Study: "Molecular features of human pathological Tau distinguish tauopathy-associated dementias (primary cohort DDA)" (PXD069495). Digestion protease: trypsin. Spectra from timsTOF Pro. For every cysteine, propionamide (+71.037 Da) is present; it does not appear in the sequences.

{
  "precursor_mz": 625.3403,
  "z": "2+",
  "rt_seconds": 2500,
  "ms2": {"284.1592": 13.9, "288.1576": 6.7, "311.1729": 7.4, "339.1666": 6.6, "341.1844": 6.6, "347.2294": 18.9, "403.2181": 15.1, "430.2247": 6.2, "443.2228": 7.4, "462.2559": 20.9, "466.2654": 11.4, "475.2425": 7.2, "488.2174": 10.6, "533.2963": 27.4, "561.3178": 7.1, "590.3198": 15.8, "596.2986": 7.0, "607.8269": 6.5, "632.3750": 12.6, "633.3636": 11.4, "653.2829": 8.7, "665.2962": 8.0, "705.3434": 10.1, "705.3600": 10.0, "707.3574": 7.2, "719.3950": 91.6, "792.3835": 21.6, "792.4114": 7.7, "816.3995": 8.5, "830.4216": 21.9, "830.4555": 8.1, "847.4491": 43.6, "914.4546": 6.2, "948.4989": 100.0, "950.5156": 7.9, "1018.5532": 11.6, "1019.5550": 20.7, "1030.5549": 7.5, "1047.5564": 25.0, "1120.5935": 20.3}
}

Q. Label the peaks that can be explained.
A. 284.1592 b3-18, 347.2294 y3, 403.2181 b4, 462.2559 y4, 533.2963 y5, 719.3950 y7, 830.4216 y8-17, 847.4491 y8, 948.4989 y9, 1030.5549 y10-17, 1047.5564 y10

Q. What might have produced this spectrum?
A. TTVTQSVADSLK
Confidence: almost certain, 99%

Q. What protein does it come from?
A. UMP-CMP kinase 2, mitochondrial (CMPK2, Q5EBM0), residues 266 to 277.

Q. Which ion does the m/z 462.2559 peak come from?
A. m/z 462.2559 is identified as y4, representing the last 4 residues (DSLK), charge 1+.